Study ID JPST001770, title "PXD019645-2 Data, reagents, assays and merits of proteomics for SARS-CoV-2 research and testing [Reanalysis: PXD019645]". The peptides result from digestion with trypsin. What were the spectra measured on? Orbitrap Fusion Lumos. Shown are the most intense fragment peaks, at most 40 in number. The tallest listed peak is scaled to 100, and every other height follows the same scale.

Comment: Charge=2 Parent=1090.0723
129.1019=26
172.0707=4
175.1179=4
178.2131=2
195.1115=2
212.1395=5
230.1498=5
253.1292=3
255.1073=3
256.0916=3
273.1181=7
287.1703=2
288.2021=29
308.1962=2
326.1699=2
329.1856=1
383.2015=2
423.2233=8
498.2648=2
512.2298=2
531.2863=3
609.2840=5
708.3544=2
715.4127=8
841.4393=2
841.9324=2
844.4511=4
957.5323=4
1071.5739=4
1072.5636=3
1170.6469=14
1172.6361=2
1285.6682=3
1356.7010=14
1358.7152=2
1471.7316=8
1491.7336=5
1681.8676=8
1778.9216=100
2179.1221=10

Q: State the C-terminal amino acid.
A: Arginine, written R.

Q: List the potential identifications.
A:
* NGTKPPLDADVNLEAIAGDLR	very strong

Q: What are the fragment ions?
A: 1778.9216 -> y17, 288.2021 -> y2, 1170.6469 -> y11, 1356.7010 -> y13, 2179.1221 -> parent, 423.2233 -> int. PPLD, 1471.7316 -> y14, 715.4127 -> y7, 1681.8676 -> y16, 273.1181 -> b3, 230.1498 -> int. TK, 609.2840 -> int. PPLDAD, 212.1395 -> int. TK-H2O, 844.4511 -> y8, 1071.5739 -> y10, 172.0707 -> b2, 175.1179 -> y1, 957.5323 -> y9, 255.1073 -> b3-H2O, 1285.6682 -> y12, 531.2863 -> y5, 256.0916 -> b3-NH3, 195.1115 -> int. PP, 326.1699 -> int. PLD, 512.2298 -> int. PLDAD, 383.2015 -> b4-H2O, 498.2648 -> b5, 287.1703 -> int. GTK, 308.1962 -> int. PPL, 841.4393 -> y16++

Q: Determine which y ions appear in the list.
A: y1, y2, y5, y7, y8, y9, y10, y11, y12, y13, y14, y16 and y17.

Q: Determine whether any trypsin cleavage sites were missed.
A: Count: 0.

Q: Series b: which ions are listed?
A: b2, b3 and b5.

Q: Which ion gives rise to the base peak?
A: The peak at m/z 1778.9216 is assigned to y17, which represents the last 17 residues (PPLDADVNLEAIAGDLR), charge 1+.